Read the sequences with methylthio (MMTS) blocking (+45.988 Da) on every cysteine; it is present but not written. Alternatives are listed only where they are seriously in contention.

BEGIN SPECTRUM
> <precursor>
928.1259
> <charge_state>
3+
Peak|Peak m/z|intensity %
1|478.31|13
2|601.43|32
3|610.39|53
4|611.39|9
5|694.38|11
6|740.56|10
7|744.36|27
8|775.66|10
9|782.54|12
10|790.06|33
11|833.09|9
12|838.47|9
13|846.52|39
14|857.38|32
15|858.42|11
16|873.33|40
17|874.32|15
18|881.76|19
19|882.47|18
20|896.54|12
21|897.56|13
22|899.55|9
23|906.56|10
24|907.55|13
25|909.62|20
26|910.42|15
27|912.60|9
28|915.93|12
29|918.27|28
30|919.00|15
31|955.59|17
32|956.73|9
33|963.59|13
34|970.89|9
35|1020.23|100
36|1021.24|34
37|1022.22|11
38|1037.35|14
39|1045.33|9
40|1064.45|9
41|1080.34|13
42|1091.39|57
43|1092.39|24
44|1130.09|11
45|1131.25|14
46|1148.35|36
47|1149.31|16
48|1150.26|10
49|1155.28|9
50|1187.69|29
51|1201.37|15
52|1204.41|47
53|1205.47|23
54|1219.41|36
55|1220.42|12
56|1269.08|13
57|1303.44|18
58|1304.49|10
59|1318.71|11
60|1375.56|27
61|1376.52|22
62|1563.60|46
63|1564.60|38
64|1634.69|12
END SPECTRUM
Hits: {"TRENQDEFKAPYVIAYYAVDYVK": "99%"}
Molecular formula: C129H188N30O39 | Mass error: -3.3 ppm | Bonds covered: 13 of 22 | Source protein: Protein disulfide-isomerase (BEMITA_LOCUS10188, A0A9P0F4F9) | Residues: 241-263 | Taxon: Bemisia tabaci | Order not shown by the fragments: T1-E7, F8-K9, P11-Y12, A15-Y16
Fragment matches: y7+ at 857.38, y9+ at 1091.39, y10+ at 1204.41, y11+ at 1303.44, y13+ at 1563.60, y13++ at 782.54, y14+ at 1634.69, y16++ at 955.59, b9+ at 1148.35, b10+ at 1219.41, b10++ at 610.39, b13++ at 790.06, b16++ at 963.59, b17++ at 1045.33, b18++ at 1080.34, b19++ at 1130.09, b20++ at 1187.69, b21++ at 1269.08, b22++ at 1318.71, b10-H2O+ at 1201.37, b14++ or b21+++ at 846.52, y15++ or b15++ at 881.76, b8+ or y8+ at 1020.23, y7+ iso1 at 858.42, y9+ iso1 at 1092.39, b9+ iso1 at 1149.31, y10+ iso1 at 1205.47, b10+ iso1 at 1220.42, y11+ iso1 at 1304.49, y13+ iso1 at 1564.60

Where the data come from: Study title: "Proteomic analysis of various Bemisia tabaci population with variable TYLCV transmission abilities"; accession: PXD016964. Species sampled: Bemisia tabaci. Recorded for this sample: material: whole adult insects; medium: cotton seedlings. The proteins were cleaved with trypsin. Data were collected on LTQ Orbitrap Velos. Low-resolution MS/MS; allow 0.5 m/z on fragment masses.